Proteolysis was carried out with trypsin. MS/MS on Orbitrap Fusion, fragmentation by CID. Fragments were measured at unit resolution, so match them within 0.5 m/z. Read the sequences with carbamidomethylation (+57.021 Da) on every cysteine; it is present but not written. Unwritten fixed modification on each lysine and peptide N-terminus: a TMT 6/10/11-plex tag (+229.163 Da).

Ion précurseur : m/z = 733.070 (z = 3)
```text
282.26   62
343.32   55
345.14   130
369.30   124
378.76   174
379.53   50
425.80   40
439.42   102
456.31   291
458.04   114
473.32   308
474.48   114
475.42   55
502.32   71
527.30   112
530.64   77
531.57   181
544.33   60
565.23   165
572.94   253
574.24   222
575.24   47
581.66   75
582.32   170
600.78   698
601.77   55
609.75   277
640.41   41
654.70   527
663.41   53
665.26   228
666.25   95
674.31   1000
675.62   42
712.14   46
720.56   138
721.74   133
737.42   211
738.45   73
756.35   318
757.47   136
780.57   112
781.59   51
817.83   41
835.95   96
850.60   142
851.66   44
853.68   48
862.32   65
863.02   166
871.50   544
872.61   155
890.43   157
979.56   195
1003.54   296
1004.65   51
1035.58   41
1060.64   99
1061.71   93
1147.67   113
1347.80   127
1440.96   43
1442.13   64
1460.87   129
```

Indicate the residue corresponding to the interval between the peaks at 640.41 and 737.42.
Difference 97.01, in line with proline (P) (residue mass 97.05).

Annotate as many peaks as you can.
456.31 -> y4, 527.30 -> y5 +A, 640.41 -> y6 +L, 737.42 -> y7 +P, 369.30 -> y7^2, 850.60 -> y8 +I, 425.80 -> y8^2, 979.56 -> y9 +E, 654.70 -> y13^2, 890.43 -> b6, 1003.54 -> b7 +L, 502.32 -> b7^2, 1060.64 -> b8 +G, 1147.67 -> b9 +S, 574.24 -> b9^2, 609.75 -> b10^2 +A, 1347.80 -> b11 +E, 674.31 -> b11^2, 1460.87 -> b12 +I, 835.95 -> b14^2 +PL, 871.50 -> b15^2 +A, 565.23 -> b9-H2O^2, 600.78 -> b10-H2O^2, 665.26 -> b11-H2O^2, 738.45 -> y7+i, 851.66 -> y8+i, 1004.65 -> b7+i

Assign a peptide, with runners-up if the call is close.
TTDDDILGSAEIPLAPIAR
Probability: 99%

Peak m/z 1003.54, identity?
The annotation at m/z 1003.54 is b7, which stands for the first 7 residues (TTDDDIL), charge 1+.